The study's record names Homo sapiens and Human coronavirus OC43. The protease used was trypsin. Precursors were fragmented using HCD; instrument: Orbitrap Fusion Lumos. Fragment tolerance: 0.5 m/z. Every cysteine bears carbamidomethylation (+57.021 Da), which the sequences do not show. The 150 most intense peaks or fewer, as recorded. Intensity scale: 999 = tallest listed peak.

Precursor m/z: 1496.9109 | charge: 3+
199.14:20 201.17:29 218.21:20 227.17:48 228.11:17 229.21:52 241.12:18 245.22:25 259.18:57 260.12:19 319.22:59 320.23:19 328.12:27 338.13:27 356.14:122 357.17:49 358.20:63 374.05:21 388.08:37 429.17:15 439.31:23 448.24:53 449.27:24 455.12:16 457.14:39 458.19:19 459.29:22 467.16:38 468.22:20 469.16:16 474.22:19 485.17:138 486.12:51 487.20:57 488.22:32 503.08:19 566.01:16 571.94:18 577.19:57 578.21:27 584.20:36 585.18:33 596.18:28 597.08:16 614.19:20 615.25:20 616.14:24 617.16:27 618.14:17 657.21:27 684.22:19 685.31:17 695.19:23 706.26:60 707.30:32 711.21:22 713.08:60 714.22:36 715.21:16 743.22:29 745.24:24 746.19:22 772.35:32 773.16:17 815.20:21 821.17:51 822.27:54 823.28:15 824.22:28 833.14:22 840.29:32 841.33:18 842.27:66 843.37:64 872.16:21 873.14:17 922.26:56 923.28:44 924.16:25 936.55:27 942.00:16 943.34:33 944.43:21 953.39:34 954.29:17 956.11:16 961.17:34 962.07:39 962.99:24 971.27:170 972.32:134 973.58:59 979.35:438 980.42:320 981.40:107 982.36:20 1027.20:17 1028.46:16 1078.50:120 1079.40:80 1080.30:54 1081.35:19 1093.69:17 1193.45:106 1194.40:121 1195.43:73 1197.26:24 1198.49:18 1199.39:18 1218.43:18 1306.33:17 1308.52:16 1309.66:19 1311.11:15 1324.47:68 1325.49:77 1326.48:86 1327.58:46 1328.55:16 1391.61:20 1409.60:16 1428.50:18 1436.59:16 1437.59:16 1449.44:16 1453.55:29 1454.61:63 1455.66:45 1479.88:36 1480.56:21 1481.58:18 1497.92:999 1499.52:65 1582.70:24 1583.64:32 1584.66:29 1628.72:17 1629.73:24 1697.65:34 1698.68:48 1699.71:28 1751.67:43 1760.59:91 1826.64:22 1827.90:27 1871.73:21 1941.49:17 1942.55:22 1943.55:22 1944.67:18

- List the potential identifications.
  VEEEPEEEPEETAEDTTEDTEQDEDEEMDVGTDEEEETA, probability 90%

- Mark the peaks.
  y7 (822.27), y11 (1194.40), y12 (1325.49), y13 (1454.61), y14 (1583.64), y15 (1698.68), y17 (1942.55), b2 (229.21), b3 (358.20), b4 (487.20), b5 (584.20), b6 (713.08), b7 (842.27), b8 (971.27), b11 (1326.48), y13-H2O (1436.59), b8-H2O (953.39), b12-H2O (1409.60), b13-H2O (1480.56), a2 (201.17), b6 isotope (714.22), y7 isotope (823.28), b8-H2O isotope (954.29), b8 isotope (972.32), y11 isotope (1195.43), b11 isotope (1327.58), y13-H2O isotope (1437.59), y13 isotope (1455.66), b13-H2O isotope (1481.58), y14 isotope (1584.66), y15 isotope (1699.71), y17 isotope (1943.55)

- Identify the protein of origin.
  Endoplasmin (HSP90B1, P14625, Homo sapiens), residues 755 to 793.